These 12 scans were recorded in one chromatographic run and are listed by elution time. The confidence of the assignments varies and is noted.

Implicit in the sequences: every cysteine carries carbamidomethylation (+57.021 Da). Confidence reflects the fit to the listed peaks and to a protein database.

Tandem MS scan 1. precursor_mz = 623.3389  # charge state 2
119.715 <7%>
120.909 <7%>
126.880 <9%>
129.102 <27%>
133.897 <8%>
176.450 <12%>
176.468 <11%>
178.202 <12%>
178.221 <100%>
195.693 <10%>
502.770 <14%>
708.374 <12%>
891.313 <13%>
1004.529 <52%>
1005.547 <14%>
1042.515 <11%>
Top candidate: [Acetyl]-AKPAQGAK[GG]YR 60%
Identified fragments: y5 at 708.37, y8 at 1004.53, y8 2+ at 502.77

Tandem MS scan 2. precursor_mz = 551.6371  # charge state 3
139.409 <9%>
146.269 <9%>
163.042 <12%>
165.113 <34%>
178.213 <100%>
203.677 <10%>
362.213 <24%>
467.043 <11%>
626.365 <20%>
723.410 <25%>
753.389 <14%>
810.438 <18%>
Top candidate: GK[GG]SETILSPPPEKR 60%
Identified fragments: y5 at 626.37, y6 at 723.41, y6 2+ at 362.21, y7 at 810.44

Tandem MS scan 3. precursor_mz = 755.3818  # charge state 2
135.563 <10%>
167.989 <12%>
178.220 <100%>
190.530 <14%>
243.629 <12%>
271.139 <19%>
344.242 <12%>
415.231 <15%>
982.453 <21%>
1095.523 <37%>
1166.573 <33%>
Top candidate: TK[GG]ALIDYENSNK 90%
Precursor mass error: +1.3 ppm | Matched intensity: 37% | Order not shown by the fragments: T1-K2, I5-K12
Identified fragments: y8 at 982.45, y9 at 1095.52, y10 at 1166.57, b3 at 415.23

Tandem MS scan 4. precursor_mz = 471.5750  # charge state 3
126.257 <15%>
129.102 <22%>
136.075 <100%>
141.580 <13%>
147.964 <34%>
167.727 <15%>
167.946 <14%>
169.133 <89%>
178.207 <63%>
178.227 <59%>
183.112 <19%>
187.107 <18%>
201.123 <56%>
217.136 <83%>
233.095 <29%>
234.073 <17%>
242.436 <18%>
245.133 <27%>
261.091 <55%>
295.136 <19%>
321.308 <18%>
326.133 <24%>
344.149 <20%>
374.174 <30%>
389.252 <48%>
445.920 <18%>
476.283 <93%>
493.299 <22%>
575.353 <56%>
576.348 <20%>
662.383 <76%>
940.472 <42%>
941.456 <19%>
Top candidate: IMEVDYSVSK[GG]K 95%
Precursor mass error: +1.0 ppm | Matched intensity: 54% | Order not shown by the fragments: I1-M2, D5-Y6, K10-K11
Identified fragments: y2 at 389.25, y3 at 476.28, y4 at 575.35, y5 at 662.38, y7 at 940.47, b2 at 245.13, b3 at 374.17, y1-H2O at 129.10, a2 at 217.14, internal SV at 187.11, internal ME-CO at 233.10, internal ME at 261.09, Imm-Y at 136.08

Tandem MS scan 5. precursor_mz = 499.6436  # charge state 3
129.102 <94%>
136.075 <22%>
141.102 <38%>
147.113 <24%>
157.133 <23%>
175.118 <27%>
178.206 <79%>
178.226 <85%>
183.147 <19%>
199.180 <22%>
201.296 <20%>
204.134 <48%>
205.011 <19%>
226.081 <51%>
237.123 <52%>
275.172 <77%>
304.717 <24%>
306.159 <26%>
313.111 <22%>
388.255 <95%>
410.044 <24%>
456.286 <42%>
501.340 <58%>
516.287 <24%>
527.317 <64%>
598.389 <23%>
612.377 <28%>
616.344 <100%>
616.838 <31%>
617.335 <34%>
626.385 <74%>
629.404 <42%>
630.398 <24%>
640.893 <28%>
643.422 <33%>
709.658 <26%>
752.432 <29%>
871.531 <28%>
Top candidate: KVEVAVK[GG]QIIAGK 99%
Precursor mass error: +0.2 ppm | Matched intensity: 44% | Order not shown by the fragments: K1-V4
Identified fragments: y1 at 147.11, y2 at 204.13, y3 at 275.17, y4 at 388.26, y5 at 501.34, y6 at 629.40, y7 at 871.53, b4 at 456.29, b5 at 527.32, b6 at 626.39, y1-H2O at 129.10, y6-NH3 at 612.38, a6 at 598.39

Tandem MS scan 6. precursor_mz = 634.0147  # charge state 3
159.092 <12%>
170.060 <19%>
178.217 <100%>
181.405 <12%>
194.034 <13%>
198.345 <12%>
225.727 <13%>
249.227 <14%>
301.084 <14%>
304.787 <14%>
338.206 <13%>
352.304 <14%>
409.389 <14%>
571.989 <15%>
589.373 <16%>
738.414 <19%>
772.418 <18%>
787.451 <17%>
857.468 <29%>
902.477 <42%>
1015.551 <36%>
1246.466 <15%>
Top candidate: DLKPANVFLDGK[GG]QNVK 75% / DLKPANVFLDGKQNVK[GG] 10%
Too few site-determining ions to place the modification firmly.
Identified fragments for the first candidate: y6 at 787.45, y7 at 902.48, y8 at 1015.55, y13 2+ at 772.42, b7 at 738.41

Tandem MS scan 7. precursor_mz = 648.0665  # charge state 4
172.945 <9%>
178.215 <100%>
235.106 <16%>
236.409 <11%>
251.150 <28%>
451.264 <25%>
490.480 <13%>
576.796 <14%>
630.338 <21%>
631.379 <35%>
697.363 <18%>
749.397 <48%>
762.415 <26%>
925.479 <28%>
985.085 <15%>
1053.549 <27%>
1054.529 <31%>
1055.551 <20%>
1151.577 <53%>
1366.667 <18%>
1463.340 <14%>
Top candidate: LHISPSNMTNQNTPEYMEK[GG]IK 90%
Precursor mass error: +0.2 ppm | Matched intensity: 51% | Order not shown by the fragments: L1-H2, I3-S4, P5-N7, M8-Q11, N12-T13, E18-K21
Identified fragments: y4 at 631.38, y5 at 762.42, y6 at 925.48, y7 at 1054.53, y8 at 1151.58, y10 at 1366.67, b2 at 251.15, b4 at 451.26, b7 at 749.40

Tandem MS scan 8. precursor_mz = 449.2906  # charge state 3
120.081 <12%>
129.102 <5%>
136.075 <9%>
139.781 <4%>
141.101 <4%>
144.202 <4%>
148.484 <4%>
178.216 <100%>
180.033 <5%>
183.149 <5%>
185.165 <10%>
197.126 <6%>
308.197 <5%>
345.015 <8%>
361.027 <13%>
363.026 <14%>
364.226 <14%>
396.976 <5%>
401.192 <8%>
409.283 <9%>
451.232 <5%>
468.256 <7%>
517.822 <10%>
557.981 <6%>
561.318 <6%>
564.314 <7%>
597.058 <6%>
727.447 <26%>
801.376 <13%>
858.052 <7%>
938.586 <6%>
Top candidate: IVVPPLPGK[GG]ALK 65% / IVVPPLPGKALK[GG] 25%
Too few site-determining ions to place the modification firmly.
Identified fragments for the first candidate: y6 at 727.45, y6 2+ at 364.23, y9 2+ at 517.82, b4 at 409.28, y1-H2O at 129.10, a2 at 185.17, internal PPL at 308.20, internal PGK[GG]A at 468.26

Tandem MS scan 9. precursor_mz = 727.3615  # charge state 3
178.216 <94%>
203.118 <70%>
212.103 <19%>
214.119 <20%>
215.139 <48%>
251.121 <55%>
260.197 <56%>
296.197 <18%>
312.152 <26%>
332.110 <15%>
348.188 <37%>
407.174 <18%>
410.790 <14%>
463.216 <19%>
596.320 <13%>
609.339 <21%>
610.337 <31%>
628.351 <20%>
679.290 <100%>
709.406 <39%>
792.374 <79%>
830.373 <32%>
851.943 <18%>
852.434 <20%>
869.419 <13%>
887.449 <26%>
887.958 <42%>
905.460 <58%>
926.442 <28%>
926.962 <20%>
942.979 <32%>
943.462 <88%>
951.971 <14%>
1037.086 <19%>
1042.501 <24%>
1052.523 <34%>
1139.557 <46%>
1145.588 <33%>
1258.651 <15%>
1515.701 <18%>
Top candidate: FMQASEDLLK[GG]EHYVDLK 85% / FMQASEDLLKEHYVDLK[GG] 5%
Too few site-determining ions to place the modification firmly.
Precursor mass error: +0.3 ppm | Matched intensity: 20% | Order not shown by the fragments: F1-Q3, S5-L9, K10-D15, L16-K17
Identified fragments for the first candidate: y2 at 260.20, y8 at 1145.59, y13 2+ at 851.94, y14 2+ at 887.45, b3 at 407.17, y15-NH3 2+ at 942.98, a2 at 251.12, y14 2+ isotope at 887.96

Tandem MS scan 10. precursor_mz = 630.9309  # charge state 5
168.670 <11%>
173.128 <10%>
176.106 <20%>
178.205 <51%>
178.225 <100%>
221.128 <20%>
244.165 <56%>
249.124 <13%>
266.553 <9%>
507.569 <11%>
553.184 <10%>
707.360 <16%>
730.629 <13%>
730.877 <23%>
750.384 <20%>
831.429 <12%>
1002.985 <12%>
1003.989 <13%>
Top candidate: FTVAELK[GG]QLVARPDVVEMHDVTAQDPK 60%
Identified fragments: y2 at 244.17, y18 2+ at 1003.99, y19 3+ at 707.36, b2 at 249.12, b21 3+ at 831.43, a2 at 221.13

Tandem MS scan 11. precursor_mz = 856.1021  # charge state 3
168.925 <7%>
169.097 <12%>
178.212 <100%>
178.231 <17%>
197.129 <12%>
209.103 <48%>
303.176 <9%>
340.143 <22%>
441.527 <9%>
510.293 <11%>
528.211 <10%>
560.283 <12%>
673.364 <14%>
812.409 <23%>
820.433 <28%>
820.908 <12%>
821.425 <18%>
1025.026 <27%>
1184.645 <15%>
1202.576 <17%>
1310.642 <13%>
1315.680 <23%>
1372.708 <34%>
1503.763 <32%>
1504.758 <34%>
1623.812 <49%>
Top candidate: APVSYPNTLPESFTK[GG]FLQEQR 90%
Precursor mass error: -0.7 ppm | Matched intensity: 34% | Order not shown by the fragments: A1-P2, V3-Y5, P6-L9, P10-T14, Q18-E19, Q20-R21
Identified fragments: y2 at 303.18, y4 at 560.28, y5 at 673.36, y6 at 820.43, y12 at 1623.81, y12 2+ at 812.41, y16 2+ at 1025.03, b2 at 169.10, b14 at 1504.76
Further peaks fit a co-eluting peptide: AHMGMFTELAILYSK (2+), giving b2 at 209.10, b3 at 340.14, y4 at 510.29, b5 at 528.21, b11 at 1202.58, y13 at 1503.76

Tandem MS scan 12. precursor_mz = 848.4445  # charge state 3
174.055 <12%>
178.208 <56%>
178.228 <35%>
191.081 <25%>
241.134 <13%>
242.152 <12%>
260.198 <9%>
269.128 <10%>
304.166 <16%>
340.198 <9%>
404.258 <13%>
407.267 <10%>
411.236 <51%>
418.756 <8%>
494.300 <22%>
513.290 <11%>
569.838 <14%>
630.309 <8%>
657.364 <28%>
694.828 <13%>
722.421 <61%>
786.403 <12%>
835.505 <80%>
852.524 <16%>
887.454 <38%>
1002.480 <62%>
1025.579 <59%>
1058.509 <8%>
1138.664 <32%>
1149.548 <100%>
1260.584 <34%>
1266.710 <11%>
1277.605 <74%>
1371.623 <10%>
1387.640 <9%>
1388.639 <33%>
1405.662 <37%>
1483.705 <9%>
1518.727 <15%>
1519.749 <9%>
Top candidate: QQLEEIRLKQEQQETSGTK[GG]R 60%
Identified fragments: y10 at 1277.61, y11 at 1405.66, b9 at 1138.66, b9 2+ at 569.84, b10 at 1266.71, y8-H2O at 1002.48, y10-NH3 at 1260.58, y10-H2O 2+ at 630.31, y11-H2O at 1387.64, y11-NH3 at 1388.64, y11-NH3 2+ at 694.83

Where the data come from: Sample species: Homo sapiens. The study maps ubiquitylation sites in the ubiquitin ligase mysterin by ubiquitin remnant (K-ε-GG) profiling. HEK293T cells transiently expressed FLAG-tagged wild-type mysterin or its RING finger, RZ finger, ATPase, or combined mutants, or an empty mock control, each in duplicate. Recorded for this sample: strain: HEK293T; material: cells; genotype: mysterin RING finger and RZ finger mutant (H4014N/H4509A) overexpression; extract: K-ε-GG ubiquitin remnant peptide enrichment. Cleavage enzyme: trypsin. MS2 spectra: HCD, acquired on Orbitrap Fusion Lumos.